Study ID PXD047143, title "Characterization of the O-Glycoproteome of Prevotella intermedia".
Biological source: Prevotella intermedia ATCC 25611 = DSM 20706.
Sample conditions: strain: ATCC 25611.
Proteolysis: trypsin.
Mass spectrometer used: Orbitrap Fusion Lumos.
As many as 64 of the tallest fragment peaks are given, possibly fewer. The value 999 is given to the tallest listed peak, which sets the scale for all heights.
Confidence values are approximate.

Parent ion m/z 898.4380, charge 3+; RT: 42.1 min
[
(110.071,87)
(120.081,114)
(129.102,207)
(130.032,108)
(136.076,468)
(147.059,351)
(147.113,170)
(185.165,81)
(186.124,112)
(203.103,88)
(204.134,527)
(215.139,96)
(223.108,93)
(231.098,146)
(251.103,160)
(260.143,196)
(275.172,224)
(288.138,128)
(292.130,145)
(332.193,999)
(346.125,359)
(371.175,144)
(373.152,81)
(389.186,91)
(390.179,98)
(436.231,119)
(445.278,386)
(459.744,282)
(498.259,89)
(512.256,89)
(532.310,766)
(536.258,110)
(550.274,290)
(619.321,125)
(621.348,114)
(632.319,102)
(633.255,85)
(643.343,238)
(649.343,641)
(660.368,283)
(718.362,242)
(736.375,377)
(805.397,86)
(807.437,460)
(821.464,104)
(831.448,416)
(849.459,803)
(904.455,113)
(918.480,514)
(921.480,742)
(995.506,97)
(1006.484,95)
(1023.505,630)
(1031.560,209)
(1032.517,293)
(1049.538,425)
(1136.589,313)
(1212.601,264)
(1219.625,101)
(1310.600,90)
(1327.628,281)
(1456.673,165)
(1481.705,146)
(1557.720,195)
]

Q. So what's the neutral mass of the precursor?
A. Neutral mass = 3 × (m/z − 1.00728) = 2692.292 Da.

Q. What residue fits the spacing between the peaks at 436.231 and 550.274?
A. They sit 114.043 apart, and that matches asparagine (N) (residue mass 114.043).

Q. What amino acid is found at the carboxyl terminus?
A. K, that is, lysine.

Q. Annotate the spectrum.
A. 110.07 -> immonium H; 120.08 -> immonium F; 129.10 -> y1-18; 136.08 -> immonium Y; 147.11 -> y1; 186.12 -> y2-18; 203.10 -> internal TE-28; 204.13 -> y2; 215.14 -> internal IT; 231.10 -> internal TE; 260.14 -> internal LC(+71.04)-28; 275.17 -> y3; 288.14 -> internal LC(+71.04); 292.13 -> internal YQ; 332.19 -> y4; 346.13 -> internal TED; 371.18 -> internal C(+71.04)IT-18; 389.19 -> internal C(+71.04)IT; 390.18 -> internal QNF; 436.23 -> b4; 445.28 -> y5; 512.26 -> b9^2; 532.31 -> y6; 550.27 -> b5; 619.32 -> b11^2; 621.35 -> a6; 632.32 -> b6-17; 643.34 -> y7-17; 649.34 -> b6; 660.37 -> y7; 718.36 -> b7-18; 736.38 -> b7; 807.44 -> y8; 821.46 -> a8; 831.45 -> b8-18; 849.46 -> b8; 904.46 -> y9-17; 921.48 -> y9; 995.51 -> a9; 1006.48 -> b9-17; 1023.51 -> b9; 1032.52 -> y10-17; 1049.54 -> y10; 1136.59 -> b10; 1212.60 -> y11; 1219.63 -> b11-18; 1310.60 -> y12-17; 1327.63 -> y12; 1456.67 -> y13; 1481.71 -> b13; 1557.72 -> y14

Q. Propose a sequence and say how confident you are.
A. LGQHNVSLC(+71.04)ITEDYQNFQSLGAGK
Conf.: highly likely
Other candidates: none

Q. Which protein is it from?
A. Trypsin (CTI16_05770, A0AAJ3RKW2), residues 599 to 622 (other genes whose proteins hold it: 3).

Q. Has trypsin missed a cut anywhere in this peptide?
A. Missed cleavages: none.